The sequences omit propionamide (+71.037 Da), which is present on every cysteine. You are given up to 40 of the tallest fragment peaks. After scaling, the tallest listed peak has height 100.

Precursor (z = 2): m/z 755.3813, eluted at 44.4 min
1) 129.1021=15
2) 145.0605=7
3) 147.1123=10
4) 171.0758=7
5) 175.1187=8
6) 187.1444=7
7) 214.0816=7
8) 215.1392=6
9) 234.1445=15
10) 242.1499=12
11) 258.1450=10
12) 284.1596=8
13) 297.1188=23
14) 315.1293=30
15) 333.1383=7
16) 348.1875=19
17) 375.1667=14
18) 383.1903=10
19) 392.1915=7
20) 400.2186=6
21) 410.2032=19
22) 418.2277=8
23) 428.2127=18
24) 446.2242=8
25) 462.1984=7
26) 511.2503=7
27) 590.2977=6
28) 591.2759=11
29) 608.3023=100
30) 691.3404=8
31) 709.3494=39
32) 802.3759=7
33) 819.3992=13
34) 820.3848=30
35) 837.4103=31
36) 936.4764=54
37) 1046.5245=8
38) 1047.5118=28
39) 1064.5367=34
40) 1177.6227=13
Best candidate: GSSTLQVQTPYNSK
Est. probability: 99%
Runners-up: none close
Mods: none | Monoisotopic mass: 1508.7471 Da | Intensity explained: 87% | Cleavages seen: 11 of 13 | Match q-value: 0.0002 | Order taken from the database: G1-S2, S3-T4
Ions assigned: 129.1021 -> y1-18, 145.0605 -> b2, 147.1123 -> y1, 187.1444 -> internal TL-28, 214.0816 -> b3-18, 215.1392 -> internal TL, 234.1445 -> y2, 242.1499 -> internal LQ, 315.1293 -> b4-18, 333.1383 -> b4, 348.1875 -> y3, 375.1667 -> internal PYN, 410.2032 -> y7-18^2, 418.2277 -> a5, 428.2127 -> b5-18, 446.2242 -> b5, 462.1984 -> internal PYNS, 511.2503 -> y4, 590.2977 -> y5-18, 591.2759 -> y5-17, 608.3023 -> y5, 691.3404 -> y6-18, 709.3494 -> y6, 819.3992 -> y7-18, 820.3848 -> y7-17, 837.4103 -> y7, 936.4764 -> y8, 1046.5245 -> y9-18, 1047.5118 -> y9-17, 1064.5367 -> y9, 1177.6227 -> y10

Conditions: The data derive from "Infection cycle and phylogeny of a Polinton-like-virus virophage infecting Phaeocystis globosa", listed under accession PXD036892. The study isolates and characterises a virophage (PgVV-14T) that co-infects the alga Phaeocystis globosa together with the giant virus PgV-14T. Proteomics was done on purified viral particles, a virophage-only lysate, and infected versus control cells at early, middle and late infection (4, 6 and 8 h). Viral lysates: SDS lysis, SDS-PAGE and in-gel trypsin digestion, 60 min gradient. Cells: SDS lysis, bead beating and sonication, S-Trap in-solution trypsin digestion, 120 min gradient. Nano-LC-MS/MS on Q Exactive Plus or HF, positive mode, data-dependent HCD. The sample: method: Q Exactive HF. Proteins were digested with trypsin. Fragmentation technique: HCD.